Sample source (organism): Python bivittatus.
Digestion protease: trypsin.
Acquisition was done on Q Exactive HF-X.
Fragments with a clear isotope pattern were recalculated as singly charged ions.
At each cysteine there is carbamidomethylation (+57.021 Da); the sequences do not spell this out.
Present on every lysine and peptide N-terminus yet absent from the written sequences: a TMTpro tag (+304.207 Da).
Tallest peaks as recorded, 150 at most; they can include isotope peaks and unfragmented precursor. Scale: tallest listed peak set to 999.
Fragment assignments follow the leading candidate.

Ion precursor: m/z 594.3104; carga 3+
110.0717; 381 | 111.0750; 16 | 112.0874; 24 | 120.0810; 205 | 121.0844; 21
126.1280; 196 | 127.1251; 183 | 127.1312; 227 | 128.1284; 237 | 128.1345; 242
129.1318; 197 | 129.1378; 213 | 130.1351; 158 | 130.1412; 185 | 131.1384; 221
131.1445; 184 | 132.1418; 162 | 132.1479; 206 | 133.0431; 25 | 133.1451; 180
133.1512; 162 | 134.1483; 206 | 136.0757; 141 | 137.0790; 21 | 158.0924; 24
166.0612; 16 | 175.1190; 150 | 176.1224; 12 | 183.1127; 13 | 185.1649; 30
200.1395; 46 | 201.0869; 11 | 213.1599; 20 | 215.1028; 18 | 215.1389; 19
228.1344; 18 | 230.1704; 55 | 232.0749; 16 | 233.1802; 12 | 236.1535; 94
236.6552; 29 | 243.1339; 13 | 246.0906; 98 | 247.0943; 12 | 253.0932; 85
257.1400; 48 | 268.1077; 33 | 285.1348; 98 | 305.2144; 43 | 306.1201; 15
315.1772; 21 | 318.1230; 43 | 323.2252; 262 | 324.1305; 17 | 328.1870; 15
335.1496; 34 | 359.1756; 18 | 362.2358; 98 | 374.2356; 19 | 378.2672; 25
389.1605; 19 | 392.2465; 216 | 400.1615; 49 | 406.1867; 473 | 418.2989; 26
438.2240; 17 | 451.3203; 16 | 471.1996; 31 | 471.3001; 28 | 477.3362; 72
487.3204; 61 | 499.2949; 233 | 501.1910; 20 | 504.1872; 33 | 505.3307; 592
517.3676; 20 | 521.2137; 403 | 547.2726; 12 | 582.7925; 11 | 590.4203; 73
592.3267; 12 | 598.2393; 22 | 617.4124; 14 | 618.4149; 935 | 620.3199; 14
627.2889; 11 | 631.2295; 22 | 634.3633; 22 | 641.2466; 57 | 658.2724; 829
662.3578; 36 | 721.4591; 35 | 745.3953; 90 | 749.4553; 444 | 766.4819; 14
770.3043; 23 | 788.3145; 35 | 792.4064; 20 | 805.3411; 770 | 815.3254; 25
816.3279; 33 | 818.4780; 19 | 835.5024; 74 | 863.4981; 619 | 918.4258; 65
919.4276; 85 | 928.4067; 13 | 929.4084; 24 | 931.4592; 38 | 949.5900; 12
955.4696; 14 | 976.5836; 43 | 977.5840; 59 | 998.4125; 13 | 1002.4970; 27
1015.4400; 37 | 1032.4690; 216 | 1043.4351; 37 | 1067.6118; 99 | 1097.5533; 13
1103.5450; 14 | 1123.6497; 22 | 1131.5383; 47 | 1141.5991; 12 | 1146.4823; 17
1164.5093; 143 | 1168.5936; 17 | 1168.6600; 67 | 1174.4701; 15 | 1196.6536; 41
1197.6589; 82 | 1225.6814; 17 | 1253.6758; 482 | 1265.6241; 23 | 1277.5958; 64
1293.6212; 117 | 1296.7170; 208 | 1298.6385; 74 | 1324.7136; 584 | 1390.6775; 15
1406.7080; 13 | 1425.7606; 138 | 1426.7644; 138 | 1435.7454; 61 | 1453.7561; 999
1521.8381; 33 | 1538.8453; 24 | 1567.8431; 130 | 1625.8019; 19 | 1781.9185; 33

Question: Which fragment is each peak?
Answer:
immonium H: 110.0717
immonium H isotope: 111.0750
immonium R-NH3: 112.0874
immonium F: 120.0810
immonium F isotope: 121.0844
reporter: 126.1280
reporter: 127.1251
reporter: 127.1312
reporter: 128.1284
reporter: 128.1345
reporter: 129.1318
reporter: 129.1378
reporter: 130.1351
reporter: 130.1412
reporter: 131.1384
reporter: 131.1445
reporter: 132.1418
reporter: 132.1479
immonium C(cam): 133.0431
reporter: 133.1451
reporter: 133.1512
reporter: 134.1483
y1-NH3: 158.0924
y1: 175.1190
y1 isotope: 176.1224
internal-NI-CO: 200.1395
internal-NI: 228.1344
internal-AC: 232.0749
internal-MN: 246.0906
internal-MN isotope: 247.0943
internal-HD: 253.0932
internal-FH-CO: 257.1400
internal-FH: 285.1348
cleaved tag: 305.2144
y2-NH3: 318.1230
internal-HDA: 324.1305
y2: 335.1496
internal-LMN: 359.1756
y3-NH3: 389.1605
b1: 392.2465
internal-FHD: 400.1615
y3: 406.1867
internal-FHDA: 471.1996
a2: 477.3362
b2-H2O: 487.3204
y4-NH3: 504.1872
b2: 505.3307
y4: 521.2137
a3: 590.4203
b3: 618.4149
y5-NH3: 641.2466
y5: 658.2724
a4: 721.4591
b4: 749.4553
y6-NH3: 788.3145
y6: 805.3411
a5: 835.5024
b5: 863.4981
y7: 918.4258
b6: 976.5836
y8-NH3: 1015.4400
y8: 1032.4690
b7: 1123.6497
y9-NH3: 1146.4823

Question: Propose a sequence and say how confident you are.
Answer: SLLMNIFHDACR
Certainty: almost certain